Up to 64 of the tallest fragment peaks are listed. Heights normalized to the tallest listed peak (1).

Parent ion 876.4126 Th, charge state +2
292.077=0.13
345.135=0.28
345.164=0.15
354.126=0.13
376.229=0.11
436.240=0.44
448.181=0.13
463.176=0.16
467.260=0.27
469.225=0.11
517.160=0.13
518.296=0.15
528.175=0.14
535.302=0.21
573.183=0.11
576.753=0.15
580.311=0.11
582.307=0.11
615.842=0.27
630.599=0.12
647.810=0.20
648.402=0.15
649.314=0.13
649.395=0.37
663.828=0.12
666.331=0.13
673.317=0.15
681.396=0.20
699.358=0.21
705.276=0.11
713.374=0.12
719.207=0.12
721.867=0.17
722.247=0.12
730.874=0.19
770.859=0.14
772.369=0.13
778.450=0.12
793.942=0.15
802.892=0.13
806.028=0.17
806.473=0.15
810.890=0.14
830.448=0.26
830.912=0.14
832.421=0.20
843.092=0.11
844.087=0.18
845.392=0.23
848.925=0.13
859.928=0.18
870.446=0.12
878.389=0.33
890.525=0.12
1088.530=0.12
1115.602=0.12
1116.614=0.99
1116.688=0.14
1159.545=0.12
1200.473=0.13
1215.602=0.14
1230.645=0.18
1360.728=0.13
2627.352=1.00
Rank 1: MC[Carbamidomethyl]TENPELELVTSTK
Posterior probability: 0.99
Could also be: -
Modifications: carbamidomethylation on C2
Formula: C72H122N18O28S2
Error: -0.6 ppm
Explained intensity: 27%
Bonds covered: 8 of 14
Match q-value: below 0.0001
Precursor neutral mass: 1750.811 Da
Residues the ladder does not order: T3-E4, P6-E7, L8-E9, T12-K15
Marked peaks:
1116.614 → y10
436.240 → y4
615.842 → y11 2+
535.302 → y5
730.874 → y13 2+
1230.645 → y11
721.867 → y13-H2O 2+
648.402 → y6
810.890 → y14 2+
1200.473 → b10-NH3
292.077 → b2
890.525 → y8
469.225 → int PELE

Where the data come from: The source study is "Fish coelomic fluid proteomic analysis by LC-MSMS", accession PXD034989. Protein digestion was performed with trypsin. The mass spectrometer was timsTOF Pro.